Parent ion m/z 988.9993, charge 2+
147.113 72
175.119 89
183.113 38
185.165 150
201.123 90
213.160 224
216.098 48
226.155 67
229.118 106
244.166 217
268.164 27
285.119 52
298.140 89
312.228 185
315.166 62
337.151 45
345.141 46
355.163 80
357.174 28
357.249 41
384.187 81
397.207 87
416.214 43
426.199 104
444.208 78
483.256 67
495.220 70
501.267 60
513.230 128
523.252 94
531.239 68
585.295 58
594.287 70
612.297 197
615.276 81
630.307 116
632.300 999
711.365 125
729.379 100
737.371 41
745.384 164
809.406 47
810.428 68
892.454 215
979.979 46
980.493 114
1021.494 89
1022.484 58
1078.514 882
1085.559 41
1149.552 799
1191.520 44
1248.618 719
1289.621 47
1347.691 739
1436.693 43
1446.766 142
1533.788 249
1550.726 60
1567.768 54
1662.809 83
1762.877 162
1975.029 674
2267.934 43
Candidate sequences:
- EVSGASVVVAGEFLPGSSER: firm
Calculated monoisotopic mass: 1975.9851 Da
Error: -0.5 ppm
Matched intensity: 68%
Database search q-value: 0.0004
Measured neutral mass: 1975.984 Da
Order not fixed by the main ion series: E1-V2, S3-A5, P15-E19
Ion assignments:
175.119  y1
201.123  a2
216.098  internal SGA
229.118  b2
268.164  internal LPG
298.140  b3-H2O
315.166  internal VSGA
355.163  b4-H2O
416.214  a5
426.199  b5-H2O
444.208  b5
513.230  b6-H2O
531.239  b6
612.297  b7-H2O
615.276  y6-NH3
630.307  b7
632.300  y6
711.365  b8-H2O
729.379  b8
745.384  y7
810.428  b9-H2O
892.454  y8
980.493  p-NH3^2+
1021.494  y9
1078.514  y10
1149.552  y11
1248.618  y12
1347.691  y13
1446.766  y14
1533.788  y15

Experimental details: Sample species: Nematostella vectensis. enzyme=trypsin. Run on Q Exactive. Fragment peaks have been charge-reduced to 1+ wherever their charge could be determined.